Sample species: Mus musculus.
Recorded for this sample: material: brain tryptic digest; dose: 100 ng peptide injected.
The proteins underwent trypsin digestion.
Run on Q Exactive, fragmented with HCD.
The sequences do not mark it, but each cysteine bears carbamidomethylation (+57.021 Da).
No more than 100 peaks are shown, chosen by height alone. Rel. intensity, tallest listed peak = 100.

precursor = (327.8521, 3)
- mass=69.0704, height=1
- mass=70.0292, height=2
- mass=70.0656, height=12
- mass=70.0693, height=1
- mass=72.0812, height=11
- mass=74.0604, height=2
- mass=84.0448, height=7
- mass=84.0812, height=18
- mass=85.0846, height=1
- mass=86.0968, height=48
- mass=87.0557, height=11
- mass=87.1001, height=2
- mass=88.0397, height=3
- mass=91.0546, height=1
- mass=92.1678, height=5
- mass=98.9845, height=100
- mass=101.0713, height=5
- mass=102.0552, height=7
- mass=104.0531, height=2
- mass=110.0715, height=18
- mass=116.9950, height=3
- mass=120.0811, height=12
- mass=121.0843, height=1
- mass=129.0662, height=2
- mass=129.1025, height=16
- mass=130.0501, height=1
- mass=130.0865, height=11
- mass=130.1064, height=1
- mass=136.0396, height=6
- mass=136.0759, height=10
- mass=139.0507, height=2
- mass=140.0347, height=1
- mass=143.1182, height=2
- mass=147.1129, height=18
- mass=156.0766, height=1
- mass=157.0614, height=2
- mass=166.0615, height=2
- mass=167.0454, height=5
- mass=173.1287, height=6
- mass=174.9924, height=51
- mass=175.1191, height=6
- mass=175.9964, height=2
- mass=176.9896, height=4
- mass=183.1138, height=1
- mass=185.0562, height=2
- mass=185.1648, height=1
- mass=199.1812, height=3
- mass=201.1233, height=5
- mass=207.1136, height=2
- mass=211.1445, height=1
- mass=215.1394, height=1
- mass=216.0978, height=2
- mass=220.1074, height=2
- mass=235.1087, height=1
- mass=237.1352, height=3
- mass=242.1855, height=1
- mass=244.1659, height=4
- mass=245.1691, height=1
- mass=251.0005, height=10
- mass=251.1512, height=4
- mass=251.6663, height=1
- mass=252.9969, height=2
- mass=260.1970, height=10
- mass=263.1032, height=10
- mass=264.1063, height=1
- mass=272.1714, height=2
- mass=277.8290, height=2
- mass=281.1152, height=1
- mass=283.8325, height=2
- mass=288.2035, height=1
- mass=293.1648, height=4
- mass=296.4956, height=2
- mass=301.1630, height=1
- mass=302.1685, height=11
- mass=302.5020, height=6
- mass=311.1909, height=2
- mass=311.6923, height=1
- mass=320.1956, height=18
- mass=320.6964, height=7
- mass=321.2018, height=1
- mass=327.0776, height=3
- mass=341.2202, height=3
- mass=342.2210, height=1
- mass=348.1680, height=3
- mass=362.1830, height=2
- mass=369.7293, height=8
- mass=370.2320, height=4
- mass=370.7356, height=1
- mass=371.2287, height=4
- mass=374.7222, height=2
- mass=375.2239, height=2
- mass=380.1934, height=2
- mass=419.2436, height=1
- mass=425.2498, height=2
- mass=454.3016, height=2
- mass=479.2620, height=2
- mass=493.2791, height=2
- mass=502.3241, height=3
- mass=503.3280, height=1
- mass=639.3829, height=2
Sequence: NEVHLEIK, probability 0.99
Mods: none
Monoisotopic mass: 980.5291 Da
Error: +5.5 ppm
Share of listed intensity explained: 41%
Backbone bonds with an ion: 5 of 7
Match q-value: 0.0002
Source protein: Neuronal cell adhesion molecule (Nrcam, Q810U4)
Residues: 530-537
Species: Mus musculus
Neutral mass: 980.534 Da
Order not shown by the fragments: N1-E2, L5-E6
Peak labels:
72.0812	imm(V)
74.0604	y1(2+)
84.0448	imm(E-H2O)
84.0812	imm(K-NH3)
85.0846	imm(K-NH3) M+1
86.0968	imm(L/I)
87.0557	a1
87.1001	imm(L/I) M+1
102.0552	imm(E)
110.0715	imm(H)
129.1025	y1-H2O
130.0865	y1-NH3
130.1064	y1-H2O M+1
147.1129	y1
216.0978	a2
242.1855	y2-H2O
251.6663	y4(2+)
260.1970	y2
311.1909	y5-H2O(2+)
311.6923	y5-H2O(2+) M+1
320.1956	y5(2+)
320.6964	y5(2+) M+1
362.1830	internal HLE-H2O
369.7293	y6(2+)
370.2320	y6(2+) M+1
370.7356	y6(2+) M+2
371.2287	y3-H2O
380.1934	internal HLE
425.2498	y7-H2O(2+)
479.2620	internal EVHL
493.2791	internal HLEI
502.3241	y4
503.3280	y4 M+1
639.3829	y5